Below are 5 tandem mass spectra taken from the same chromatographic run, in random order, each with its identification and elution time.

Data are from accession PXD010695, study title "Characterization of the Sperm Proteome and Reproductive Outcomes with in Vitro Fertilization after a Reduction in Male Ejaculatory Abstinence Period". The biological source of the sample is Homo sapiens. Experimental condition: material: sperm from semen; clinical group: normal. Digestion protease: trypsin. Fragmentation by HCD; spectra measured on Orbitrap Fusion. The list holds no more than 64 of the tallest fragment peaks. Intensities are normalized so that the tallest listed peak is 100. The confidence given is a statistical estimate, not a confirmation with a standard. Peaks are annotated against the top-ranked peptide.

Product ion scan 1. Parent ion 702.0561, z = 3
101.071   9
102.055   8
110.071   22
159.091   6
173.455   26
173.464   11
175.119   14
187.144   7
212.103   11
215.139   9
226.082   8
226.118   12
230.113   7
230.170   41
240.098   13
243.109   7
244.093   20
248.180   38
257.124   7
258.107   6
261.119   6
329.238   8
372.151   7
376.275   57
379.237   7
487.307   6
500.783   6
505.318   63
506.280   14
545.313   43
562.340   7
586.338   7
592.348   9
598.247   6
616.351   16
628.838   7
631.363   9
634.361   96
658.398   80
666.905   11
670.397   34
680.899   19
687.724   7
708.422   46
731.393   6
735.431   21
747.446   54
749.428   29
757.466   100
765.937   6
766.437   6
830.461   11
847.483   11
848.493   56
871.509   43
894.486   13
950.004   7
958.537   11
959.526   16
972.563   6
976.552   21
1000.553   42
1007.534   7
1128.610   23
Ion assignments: Imm-Q = 101.071, Imm-E = 102.055, int(TL-CO) = 187.144, int(QT-H2O) = 212.103, int(TL) = 215.139, int(QT) = 230.113, tag ion = 230.170, int(NQ[Deamidated]) = 244.093, int(QQ) = 257.124, int(Q[Deamidated]Q) = 258.107, b1 = 329.238, int(NQ[Deamidated]Q) = 372.151, y1 = 376.275, y2-H2O = 487.307, y2 = 505.318, b3 = 545.313, y3-H2O = 616.351, y3 = 634.361, b4 = 658.398, y4 = 747.446, b5 = 757.466, y5 = 848.493, b6 = 871.509, y6-H2O = 958.537, y6-NH3 = 959.526, a7 = 972.563, y6 = 976.552, b7 = 1000.553, b8 = 1128.610
Proposed peptide: [TMT6plex]-VTDLVNQ[Deamidated]QQTLEEK[TMT6plex] - strong
Elution time: 26.3 minutes

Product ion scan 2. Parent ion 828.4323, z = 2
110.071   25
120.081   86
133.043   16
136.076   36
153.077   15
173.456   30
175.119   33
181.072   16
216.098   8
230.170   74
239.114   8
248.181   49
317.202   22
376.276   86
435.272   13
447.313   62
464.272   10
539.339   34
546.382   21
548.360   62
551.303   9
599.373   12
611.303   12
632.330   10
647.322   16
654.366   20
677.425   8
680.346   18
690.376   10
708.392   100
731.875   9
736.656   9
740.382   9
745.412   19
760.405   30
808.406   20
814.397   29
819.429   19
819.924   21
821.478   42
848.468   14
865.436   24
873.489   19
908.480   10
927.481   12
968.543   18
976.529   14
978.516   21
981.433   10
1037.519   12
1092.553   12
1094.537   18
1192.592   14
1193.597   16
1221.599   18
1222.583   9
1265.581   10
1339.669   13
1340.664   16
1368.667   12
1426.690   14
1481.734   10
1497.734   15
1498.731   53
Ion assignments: Imm-F = 120.081, y1 = 175.119, tag ion = 230.170, b1 = 317.202, y3 = 435.272, b2 = 464.272, b3 = 551.303, b4 = 680.346, b5 = 808.406, precursor-H2O++ = 819.429, precursor-NH3++ = 819.924, y7 = 848.468, b6 = 865.436, y8 = 976.529, b7 = 978.516, b8 = 1092.553, y10 = 1192.592, a9 = 1193.597, b9 = 1221.599, y11 = 1339.669, a10 = 1340.664, b10 = 1368.667, b11 = 1481.734
Proposed peptide: [TMT6plex]-SFSEQGINEFLR - very strong
Elution time: 29.9 minutes

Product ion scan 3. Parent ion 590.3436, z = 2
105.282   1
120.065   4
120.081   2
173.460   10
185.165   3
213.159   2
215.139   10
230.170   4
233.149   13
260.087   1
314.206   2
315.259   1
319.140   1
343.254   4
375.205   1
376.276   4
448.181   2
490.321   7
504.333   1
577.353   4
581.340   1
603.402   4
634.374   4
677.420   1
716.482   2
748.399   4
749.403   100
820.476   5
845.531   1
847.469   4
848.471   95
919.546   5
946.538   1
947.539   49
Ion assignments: y1 = 120.065, Imm-F = 120.081, int(VL-CO) = 185.165, int(VL) = 213.159, y2-H2O = 215.139, tag ion = 230.170, y2 = 233.149, int(SGD) = 260.087, y3-H2O = 314.206, a1 = 315.259, b1 = 343.254, b2 = 490.321, b3 = 577.353, precursor-H2O++ = 581.340, b4 = 634.374, b5 = 749.403, a6 = 820.476, b6 = 848.471, a7 = 919.546, b7 = 947.539
Proposed peptide: [TMT6plex]-LFSGDVVLT - very strong
Elution time: 33.8 minutes

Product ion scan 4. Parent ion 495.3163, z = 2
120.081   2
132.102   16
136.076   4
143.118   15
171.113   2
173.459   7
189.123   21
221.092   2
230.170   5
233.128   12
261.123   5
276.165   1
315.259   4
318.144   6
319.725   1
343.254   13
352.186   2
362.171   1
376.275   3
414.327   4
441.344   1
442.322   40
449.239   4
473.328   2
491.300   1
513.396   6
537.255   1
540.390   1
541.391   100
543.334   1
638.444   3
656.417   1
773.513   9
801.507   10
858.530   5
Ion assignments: y1 = 132.102, Imm-Y = 136.076, y2-H2O = 171.113, y2 = 189.123, int(YG) = 221.092, tag ion = 230.170, int(PY-CO) = 233.128, int(PY) = 261.123, a1 = 315.259, int(PYG) = 318.144, b1 = 343.254, y3 = 352.186, a2 = 414.327, b2 = 442.322, y4 = 449.239, a3 = 513.396, b3 = 541.391, b4 = 638.444, a5 = 773.513, b5 = 801.507, b6 = 858.530
Proposed peptide: [TMT6plex]-LVVPYGL - very strong
Elution time: 34.7 minutes

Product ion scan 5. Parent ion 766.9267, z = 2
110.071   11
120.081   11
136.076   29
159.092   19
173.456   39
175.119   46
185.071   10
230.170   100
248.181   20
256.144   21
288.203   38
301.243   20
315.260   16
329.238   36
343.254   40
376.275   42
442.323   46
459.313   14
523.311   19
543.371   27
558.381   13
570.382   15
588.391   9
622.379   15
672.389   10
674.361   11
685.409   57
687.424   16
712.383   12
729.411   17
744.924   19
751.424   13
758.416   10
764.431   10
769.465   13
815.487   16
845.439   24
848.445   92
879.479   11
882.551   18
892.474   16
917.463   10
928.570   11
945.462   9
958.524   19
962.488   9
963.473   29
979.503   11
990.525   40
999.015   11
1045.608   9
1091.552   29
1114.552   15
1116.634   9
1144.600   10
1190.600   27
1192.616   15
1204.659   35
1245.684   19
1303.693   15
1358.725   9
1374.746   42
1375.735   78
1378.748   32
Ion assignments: Imm-W = 159.092, y1 = 175.119, tag ion = 230.170, y2 = 288.203, a1 = 315.260, b1 = 343.254, b2 = 442.323, b3 = 570.382, b4 = 685.409, precursor-NH3++ = 758.416, b5 = 845.439, y6 = 848.445, y7-H2O = 945.462, b6 = 958.524, y7 = 963.473, b7 = 1144.600, y9 = 1190.600, b9 = 1358.725
Proposed peptide: [TMT6plex]-LVQN[Deamidated]C[Carbamidomethyl]LWTLR - very strong
Elution time: 31.5 minutes